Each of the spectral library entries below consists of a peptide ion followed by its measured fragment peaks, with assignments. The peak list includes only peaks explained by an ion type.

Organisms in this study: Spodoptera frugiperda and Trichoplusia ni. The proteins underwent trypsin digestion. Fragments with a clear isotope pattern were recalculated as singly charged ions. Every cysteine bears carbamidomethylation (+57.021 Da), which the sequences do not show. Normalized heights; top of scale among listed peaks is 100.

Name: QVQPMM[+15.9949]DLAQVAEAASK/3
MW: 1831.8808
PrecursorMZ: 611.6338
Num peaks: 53
129.102 7 y(1)-H2O
130.086 2 y(1)-NH3
147.113 6 y(1)
171.113 3 internal VA
183.077 2 internal AE-H2O
200.104 12 internal AQ
200.139 12 a(2)
201.087 7 internal AE
210.124 3 b(2)-H2O
211.107 6 b(2)-NH3
216.134 2 y(2)-H2O
226.117 2 internal QP
228.135 11 b(2)
234.145 17 y(2)
263.071 16 internal M[+15.9949]D
272.125 8 internal AEA
299.172 3 internal AQV
305.182 14 y(3)
338.183 14 y(7)^2
339.166 20 b(3)-NH3
343.160 5 internal AEAA
356.193 24 b(3)
357.156 5 internal QPM
376.137 9 internal PMM[+15.9949]
376.219 25 y(4)
394.110 5 internal MM[+15.9949]D
436.224 6 b(4)-NH3
487.252 5 y(5)-H2O
491.162 88 internal PMM[+15.9949]D
505.261 21 y(5)
566.273 14 b(5)-H2O
576.302 92 y(6)
584.283 19 b(5)
604.247 10 internal PMM[+15.9949]DL
675.373 69 y(7)
714.291 2 b(6)-NH3
731.322 14 b(6)
739.349 5 y(14)^2
785.415 26 y(8)-H2O
786.403 43 y(8)-NH3
794.388 2 y(15)-H2O^2
828.339 20 b(7)-H2O
829.328 22 b(7)-NH3
846.347 100 b(7)
857.434 6 y(9)-NH3
874.465 71 y(9)
931.432 7 a(8)
942.409 3 b(8)-NH3
959.433 16 b(8)
1013.451 5 b(9)-NH3
1030.468 12 b(9)
1102.579 2 y(11)
1158.529 3 b(10)
How sure: 0.95